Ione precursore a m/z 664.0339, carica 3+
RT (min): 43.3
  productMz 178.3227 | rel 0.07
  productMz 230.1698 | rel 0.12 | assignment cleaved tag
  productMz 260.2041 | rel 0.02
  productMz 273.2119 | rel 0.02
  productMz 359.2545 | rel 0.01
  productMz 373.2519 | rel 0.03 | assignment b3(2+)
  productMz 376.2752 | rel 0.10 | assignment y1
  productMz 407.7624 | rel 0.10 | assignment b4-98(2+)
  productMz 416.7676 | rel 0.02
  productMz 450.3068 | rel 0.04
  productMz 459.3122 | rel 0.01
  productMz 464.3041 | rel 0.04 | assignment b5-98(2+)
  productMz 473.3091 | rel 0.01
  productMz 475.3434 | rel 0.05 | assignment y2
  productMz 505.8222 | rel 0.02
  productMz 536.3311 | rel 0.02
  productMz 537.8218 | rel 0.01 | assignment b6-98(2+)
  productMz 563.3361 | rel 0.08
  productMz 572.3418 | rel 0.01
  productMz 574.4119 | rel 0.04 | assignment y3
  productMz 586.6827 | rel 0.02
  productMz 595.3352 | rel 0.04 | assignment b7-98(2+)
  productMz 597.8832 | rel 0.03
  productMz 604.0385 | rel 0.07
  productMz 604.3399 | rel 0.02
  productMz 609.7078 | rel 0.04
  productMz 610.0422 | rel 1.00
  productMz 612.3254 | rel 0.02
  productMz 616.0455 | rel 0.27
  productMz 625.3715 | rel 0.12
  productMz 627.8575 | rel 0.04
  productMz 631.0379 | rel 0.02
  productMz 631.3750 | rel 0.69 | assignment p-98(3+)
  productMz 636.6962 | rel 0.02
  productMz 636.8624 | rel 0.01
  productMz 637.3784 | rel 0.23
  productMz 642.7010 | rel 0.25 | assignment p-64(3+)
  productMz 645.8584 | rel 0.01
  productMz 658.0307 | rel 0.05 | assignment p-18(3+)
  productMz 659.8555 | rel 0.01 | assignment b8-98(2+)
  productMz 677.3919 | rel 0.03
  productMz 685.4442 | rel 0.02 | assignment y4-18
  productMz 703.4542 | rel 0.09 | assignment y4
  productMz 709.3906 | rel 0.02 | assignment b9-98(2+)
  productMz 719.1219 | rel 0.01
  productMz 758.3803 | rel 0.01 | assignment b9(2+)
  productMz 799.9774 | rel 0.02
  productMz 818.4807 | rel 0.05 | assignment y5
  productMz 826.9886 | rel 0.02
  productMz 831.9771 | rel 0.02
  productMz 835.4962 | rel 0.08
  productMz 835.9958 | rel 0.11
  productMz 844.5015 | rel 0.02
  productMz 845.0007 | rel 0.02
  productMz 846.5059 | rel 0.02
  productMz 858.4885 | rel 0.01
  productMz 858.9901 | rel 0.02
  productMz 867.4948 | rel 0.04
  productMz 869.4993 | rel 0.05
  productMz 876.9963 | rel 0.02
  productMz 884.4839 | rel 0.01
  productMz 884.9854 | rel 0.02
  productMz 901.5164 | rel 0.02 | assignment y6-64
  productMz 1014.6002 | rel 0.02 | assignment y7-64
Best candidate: (tmt)-GTK(tmt)S(ph)LM(ox)DEVVK(tmt), 0.95
Mods: a TMT 6/10/11-plex tag on the N-terminus, a TMT 6/10/11-plex tag on K3, phosphorylation on S4, oxidation on M6 and a TMT 6/10/11-plex tag on K11 | Formula: C75[13C]12H152N16[15N]3O28PS | Precursor error: -1.4 ppm | Explained intensity: 39% | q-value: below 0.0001 | Protein: Phosphoglycerate kinase 1 (Pgk1, P09411) | Residues: 351-361 | Residues whose order the peaks leave open: G1-K3, S4-M6

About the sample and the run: The sample was sourced from Mus musculus. Sample conditions: strain: C57BL/6J; material: quadriceps muscle; extract: TiO2 phosphopeptide enrichment (acetyl-lysine flow-through); sex: female; mixed groups: young, aged, aged + Corylin, pooled reference. Proteolytic enzyme: trypsin. What were the spectra measured on? Orbitrap Fusion Lumos.